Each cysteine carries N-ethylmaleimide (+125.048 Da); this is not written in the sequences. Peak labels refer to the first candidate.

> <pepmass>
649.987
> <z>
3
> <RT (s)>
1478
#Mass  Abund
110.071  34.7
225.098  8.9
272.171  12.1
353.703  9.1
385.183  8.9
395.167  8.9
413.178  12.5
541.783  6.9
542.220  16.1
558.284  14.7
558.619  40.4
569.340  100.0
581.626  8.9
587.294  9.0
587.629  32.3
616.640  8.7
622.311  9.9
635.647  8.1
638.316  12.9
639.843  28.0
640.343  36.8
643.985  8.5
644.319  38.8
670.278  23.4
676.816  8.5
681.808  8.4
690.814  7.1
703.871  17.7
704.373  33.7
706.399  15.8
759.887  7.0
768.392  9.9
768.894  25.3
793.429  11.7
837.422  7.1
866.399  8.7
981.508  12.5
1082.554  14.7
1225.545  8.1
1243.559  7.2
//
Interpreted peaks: y2 +PR = 272.17, y5 +PTV = 569.34, y6 +H = 706.40, y6^2 = 353.70, y7 +S = 793.43, y9 +ST = 981.51, y10 +T = 1082.55, y10^2 = 541.78, y12^2 +PV = 639.84, y14^2 +GA = 703.87, y15^2 +E = 768.39, y16^3 +H = 558.28, y17^3 +S = 587.29, b4 = 413.18, b5 +E = 542.22, b7 +GA = 670.28, b9 +PV = 866.40, y15-NH3^2 = 759.89, b4-H2O = 395.17, a4 = 385.18, p-H2O^3 = 643.99, int. SH = 225.10, imm H = 110.07, y12^2 iso1 = 640.34
First choice: TSSHEGAPVTSTSHPTVPR [very strong]
PTMs: none
Calculated monoisotopic mass: 1946.9446 Da
Cleavages seen: 11 of 18
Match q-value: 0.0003
Protein match: Uncharacterized protein (FGENESH: predicted gene_9.174, A0A0K3CJY0)
Protein positions: 53-71
Taxon: Rhodotorula toruloides

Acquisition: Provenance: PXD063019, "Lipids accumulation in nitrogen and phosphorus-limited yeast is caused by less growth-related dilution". Species in the dataset: Yarrowia lipolytica and Rhodotorula toruloides. The study tests whether lipid accumulation in nitrogen- or phosphorus-limited oleaginous yeasts comes from higher lipid biosynthetic flux or from less dilution by growth, using 13C-glucose tracing and quantitative proteomics in Rhodotorula toruloides and Yarrowia lipolytica. These runs are label-free, absolute-quantification proteomics of R. toruloides lysate spiked with the UPS2 standard and fractionated by reverse-phase HPLC. The protease here was trypsin. For these spectra the fragmentation method was HCD.